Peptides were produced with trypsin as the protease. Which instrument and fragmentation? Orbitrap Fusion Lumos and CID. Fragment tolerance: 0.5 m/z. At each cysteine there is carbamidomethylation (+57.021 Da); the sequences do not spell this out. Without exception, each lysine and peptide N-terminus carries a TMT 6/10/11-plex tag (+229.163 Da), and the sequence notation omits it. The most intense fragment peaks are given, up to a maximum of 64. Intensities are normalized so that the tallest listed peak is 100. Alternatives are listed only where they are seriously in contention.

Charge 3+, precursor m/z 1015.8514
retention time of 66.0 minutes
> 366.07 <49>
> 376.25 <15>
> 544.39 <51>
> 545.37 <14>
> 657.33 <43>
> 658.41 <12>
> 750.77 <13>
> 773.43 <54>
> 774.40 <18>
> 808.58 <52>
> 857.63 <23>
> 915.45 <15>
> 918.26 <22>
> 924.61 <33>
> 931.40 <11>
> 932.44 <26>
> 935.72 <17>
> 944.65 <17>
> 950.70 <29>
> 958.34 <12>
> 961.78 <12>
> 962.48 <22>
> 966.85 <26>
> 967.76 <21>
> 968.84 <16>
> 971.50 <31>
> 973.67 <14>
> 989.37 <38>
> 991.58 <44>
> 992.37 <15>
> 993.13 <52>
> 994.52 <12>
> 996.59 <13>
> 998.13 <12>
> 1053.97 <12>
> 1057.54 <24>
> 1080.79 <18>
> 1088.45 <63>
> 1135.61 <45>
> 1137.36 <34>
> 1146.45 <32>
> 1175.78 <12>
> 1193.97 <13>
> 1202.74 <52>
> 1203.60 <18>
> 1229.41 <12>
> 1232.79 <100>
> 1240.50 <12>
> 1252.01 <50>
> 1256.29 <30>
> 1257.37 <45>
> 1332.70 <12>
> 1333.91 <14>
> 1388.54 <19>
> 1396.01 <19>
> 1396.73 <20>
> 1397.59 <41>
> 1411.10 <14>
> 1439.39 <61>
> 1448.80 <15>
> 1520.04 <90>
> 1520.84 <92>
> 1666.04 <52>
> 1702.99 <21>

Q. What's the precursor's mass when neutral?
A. 3044.532 Da, i.e. (m/z − 1.00728) × 3.

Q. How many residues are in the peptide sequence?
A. Its length is 21 residues.

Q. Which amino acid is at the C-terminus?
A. Residue: lysine (K).

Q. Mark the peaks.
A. 376.25 is y1 | 544.39 is y3 | 657.33 is y4 | 932.44 is y7 | 1146.45 is y9 | 1332.70 is y11 | 924.61 is y15²⁺ | 989.37 is y16²⁺ | 1053.97 is y17²⁺ | 1137.36 is y18²⁺ | 773.43 is b3 | 950.70 is b12²⁺ | 1057.54 is b14²⁺ | 1252.01 is b18²⁺ | 971.50 is b5-H3PO4 | 750.77 is b9-H3PO4²⁺ | 808.58 is b10-H3PO4²⁺ | 1080.79 is b16-H3PO4²⁺ | 1202.74 is b18-H3PO4²⁺ | 915.45 is y7-NH3 or y15-H2O²⁺ | 545.37 is y3 iso1 | 774.40 is b3 iso1

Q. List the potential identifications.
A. KADS[Phospho]EEERDDVSTLGSMLPAK - 98%

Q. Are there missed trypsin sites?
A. Yes; the enzyme missed 2, after K1 and R8.

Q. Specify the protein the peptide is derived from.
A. Polyhomeotic-like protein 1 (PHC1, P78364), residues 642 to 662.

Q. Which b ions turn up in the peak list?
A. b3, b12, b14 and b18.

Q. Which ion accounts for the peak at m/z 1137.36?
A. The peak at m/z 1137.36 is the ion y18²⁺, which here means the last 18 residues (SEEERDDVSTLGSMLPAK), charge 2+.